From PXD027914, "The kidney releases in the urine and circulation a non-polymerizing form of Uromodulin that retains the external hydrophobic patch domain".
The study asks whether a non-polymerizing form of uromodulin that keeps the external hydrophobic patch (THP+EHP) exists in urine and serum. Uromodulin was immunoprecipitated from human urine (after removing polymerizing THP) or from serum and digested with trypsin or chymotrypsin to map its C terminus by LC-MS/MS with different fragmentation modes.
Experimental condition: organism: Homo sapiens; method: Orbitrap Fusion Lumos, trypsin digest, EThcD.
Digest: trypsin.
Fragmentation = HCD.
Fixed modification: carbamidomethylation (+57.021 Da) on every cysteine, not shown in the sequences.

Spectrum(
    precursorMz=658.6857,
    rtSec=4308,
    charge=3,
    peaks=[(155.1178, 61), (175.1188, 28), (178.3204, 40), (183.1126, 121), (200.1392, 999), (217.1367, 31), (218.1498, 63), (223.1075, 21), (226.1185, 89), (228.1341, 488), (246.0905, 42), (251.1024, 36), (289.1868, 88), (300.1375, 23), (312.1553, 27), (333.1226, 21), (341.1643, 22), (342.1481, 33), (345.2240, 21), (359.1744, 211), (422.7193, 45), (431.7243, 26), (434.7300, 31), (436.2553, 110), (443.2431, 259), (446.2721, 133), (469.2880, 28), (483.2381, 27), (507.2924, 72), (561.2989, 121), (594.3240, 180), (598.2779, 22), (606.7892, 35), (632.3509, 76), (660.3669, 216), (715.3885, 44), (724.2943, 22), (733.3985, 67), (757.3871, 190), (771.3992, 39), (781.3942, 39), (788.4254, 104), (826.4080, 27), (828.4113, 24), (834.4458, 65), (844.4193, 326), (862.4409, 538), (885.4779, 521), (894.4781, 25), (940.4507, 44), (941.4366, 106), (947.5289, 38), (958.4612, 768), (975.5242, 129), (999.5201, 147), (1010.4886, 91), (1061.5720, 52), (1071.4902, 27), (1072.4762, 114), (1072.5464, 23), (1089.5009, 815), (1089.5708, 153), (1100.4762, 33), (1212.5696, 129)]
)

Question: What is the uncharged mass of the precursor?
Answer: The value is 1973.035 Da, the product of (m/z − 1.00728) and 3.

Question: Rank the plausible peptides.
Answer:
- ARLGAYTEINPQVDTGIR	0.99

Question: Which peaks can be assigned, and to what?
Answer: b8 = 862.4409, y8 = 885.4779, y8 2+ = 443.2431, y6 = 660.3669, b10 = 1089.5708, y9 = 999.5201, y4 = 446.2721, b9 = 975.5242, y5 = 561.2989, y7 = 788.4254, b6 = 632.3509, b7 = 733.3985, a8 = 834.4458, a10 = 1061.5720, b8-H2O 2+ = 422.7193, b7-H2O = 715.3885, y7-NH3 = 771.3992, a9 = 947.5289, y8-NH3 2+ = 434.7300, b5 = 469.2880, y1 = 175.1188, b8 2+ = 431.7243, b10-NH3 = 1072.5464, y3 = 345.2240
Likely interfering peptide: NLMNSYSAFAAK (2+), giving y2 = 218.1498, b2 = 228.1341, y3 = 289.1868, b3 = 359.1744, y4 = 436.2553, y5 = 507.2924, y6 = 594.3240, y7 = 757.3871, y8 = 844.4193, y9 = 958.4612, y10 = 1089.5009